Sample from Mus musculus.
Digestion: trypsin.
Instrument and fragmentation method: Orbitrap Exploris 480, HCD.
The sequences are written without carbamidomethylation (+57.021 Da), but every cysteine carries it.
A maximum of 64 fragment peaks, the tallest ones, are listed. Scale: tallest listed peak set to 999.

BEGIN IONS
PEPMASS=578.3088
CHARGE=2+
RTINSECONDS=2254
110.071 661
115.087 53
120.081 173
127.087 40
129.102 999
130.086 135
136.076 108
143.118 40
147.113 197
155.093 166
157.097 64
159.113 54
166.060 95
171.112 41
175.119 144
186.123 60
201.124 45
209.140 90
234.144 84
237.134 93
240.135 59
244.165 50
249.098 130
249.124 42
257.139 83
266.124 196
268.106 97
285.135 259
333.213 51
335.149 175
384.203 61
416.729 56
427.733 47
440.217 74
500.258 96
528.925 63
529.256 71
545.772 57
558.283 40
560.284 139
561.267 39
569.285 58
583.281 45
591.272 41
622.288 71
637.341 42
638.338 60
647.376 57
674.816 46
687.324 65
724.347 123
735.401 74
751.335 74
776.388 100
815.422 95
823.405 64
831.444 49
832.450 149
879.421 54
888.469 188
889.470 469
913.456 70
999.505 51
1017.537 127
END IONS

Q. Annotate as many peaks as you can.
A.
147.113 → y1
234.144 → y2
333.213 → y3
647.376 → y7
999.505 → y11
500.258 → y11++
157.097 → b2
724.347 → b9
823.405 → b10
130.086 → y1-NH3
384.203 → y8-NH3++
129.102 → a2
110.071 → immonium H

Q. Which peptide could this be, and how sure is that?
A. GVASGHGSAVVSK, near certain, 99%

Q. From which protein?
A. RIKEN cDNA 2900026A02 gene (2900026A02Rik, A0A1B0GR85), residues 830 to 842.

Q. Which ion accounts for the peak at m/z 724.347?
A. Peak at m/z 724.347, assigned b9: the first 9 residues (GVASGHGSA), charge 1+.